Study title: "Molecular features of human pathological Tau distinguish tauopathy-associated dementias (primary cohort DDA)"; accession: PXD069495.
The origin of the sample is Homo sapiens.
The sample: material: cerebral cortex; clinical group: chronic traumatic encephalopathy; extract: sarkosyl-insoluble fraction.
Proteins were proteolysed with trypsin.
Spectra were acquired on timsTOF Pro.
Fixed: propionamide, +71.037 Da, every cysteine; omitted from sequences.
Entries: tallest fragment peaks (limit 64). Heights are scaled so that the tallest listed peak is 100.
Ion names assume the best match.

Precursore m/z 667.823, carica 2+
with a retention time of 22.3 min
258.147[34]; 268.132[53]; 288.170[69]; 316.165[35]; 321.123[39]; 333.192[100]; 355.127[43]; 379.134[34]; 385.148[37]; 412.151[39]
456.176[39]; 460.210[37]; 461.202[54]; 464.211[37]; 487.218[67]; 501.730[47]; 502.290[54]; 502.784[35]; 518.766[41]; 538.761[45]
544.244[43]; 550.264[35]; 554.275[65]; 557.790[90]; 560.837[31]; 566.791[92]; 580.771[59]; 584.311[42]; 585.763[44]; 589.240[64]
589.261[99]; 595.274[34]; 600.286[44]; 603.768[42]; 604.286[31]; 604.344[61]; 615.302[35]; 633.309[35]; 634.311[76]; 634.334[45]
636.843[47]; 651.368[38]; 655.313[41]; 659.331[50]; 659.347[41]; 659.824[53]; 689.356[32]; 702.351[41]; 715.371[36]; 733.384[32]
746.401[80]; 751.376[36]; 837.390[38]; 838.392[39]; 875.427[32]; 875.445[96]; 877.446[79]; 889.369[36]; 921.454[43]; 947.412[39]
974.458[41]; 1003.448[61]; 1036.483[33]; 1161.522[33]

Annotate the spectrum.
333.192 -> y2; 633.309 -> y4; 746.401 -> y5; 875.445 -> y6; 566.791 -> y8^2; 460.210 -> b4; 589.240 -> b5; 501.730 -> b8^2; 316.165 -> y2-17; 557.790 -> y8-18^2; 615.302 -> y9-18^2; 585.763 -> b9-18^2

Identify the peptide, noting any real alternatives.
SDEKEIYHWK
Certainty: 0.98

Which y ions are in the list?
y2, y4, y5, y6 and y8.

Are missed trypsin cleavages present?
1, on the C-terminal side of K4.

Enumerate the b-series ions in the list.
b4, b5 and b8.